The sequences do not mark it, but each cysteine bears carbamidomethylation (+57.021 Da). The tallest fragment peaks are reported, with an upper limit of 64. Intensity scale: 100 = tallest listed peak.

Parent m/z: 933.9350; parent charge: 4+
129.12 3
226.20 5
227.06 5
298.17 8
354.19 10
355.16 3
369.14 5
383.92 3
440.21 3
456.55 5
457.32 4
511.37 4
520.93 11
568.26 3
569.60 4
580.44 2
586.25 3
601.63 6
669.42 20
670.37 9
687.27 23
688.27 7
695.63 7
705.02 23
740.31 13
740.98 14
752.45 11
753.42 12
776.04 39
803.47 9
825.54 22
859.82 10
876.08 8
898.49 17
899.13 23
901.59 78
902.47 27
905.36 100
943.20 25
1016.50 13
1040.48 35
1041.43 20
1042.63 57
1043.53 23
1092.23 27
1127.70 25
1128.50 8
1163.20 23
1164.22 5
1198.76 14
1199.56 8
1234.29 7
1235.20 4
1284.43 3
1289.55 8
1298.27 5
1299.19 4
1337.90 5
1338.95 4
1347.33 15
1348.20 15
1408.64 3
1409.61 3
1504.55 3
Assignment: KAQEETPQQPEAAAAVTT(ph)PVTPAGHSHPETNSNEK
How sure: 90%
Mods: phosphorylation on T18 | Chemical formula: C153H243N46O61P | Calculated monoisotopic mass: 3731.7064 Da | Backbone bonds with an ion: 12 of 34 | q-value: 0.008 | Protein match: Band 4.1-like protein 1 (Epb41l1, Q9Z2H5) | Protein positions: 13-47 | Organism: Mus musculus | Precursor neutral mass: 3731.711 Da | Residues whose order the peaks leave open: K1-E5, P7-Q9, P10-E11, P19-T21, P22-K35
Annotation: {"y_17++": 901.59, "y_19++": 1042.63, "b_15++ or y_22+++": 776.04, "b_9": 1040.48, "y_20++": 1092.23, "y_21++": 1127.70, "y_18-H3PO4++": 943.20, "b_13++": 705.02, "y_22++": 1163.20, "b_6": 687.27, "b_16++": 825.54, "b_12++ or b_6-H2O": 669.42, "b_9 isotope": 1041.43, "y_26+++": 898.49, "y_26++": 1347.33, "y_23++": 1198.76, "y_29+++": 1016.50, "b_14++": 740.31, "b_9++": 520.93, "y_15++ or y_7-H2O": 803.47, "b_17++": 876.08, "y_25-H2O++": 1289.55, "b_6 isotope": 688.27, "y_24++": 1234.29, "y_17+++": 601.63, "y_26-H3PO4++": 1298.27, "b_4-NH3": 440.21, "b_13": 1408.64, "b_5": 586.25, "b_13 isotope": 1409.61, "y_1-H2O": 129.12, "b_5-H2O": 568.26, "y_14": 1504.55}

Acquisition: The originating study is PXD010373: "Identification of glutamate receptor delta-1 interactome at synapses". Organism: Mus musculus. Sample details: strain: Swiss; material: brain synaptic membrane fraction; time: postnatal day 15; extract: immunoprecipitation, on-bead tryptic digest. The peptides come from proteins digested with trypsin. The peptide ions were fragmented by HCD; the mass spectrometer was Orbitrap Fusion Lumos. MS2 resolution: low (0.5 m/z tolerance).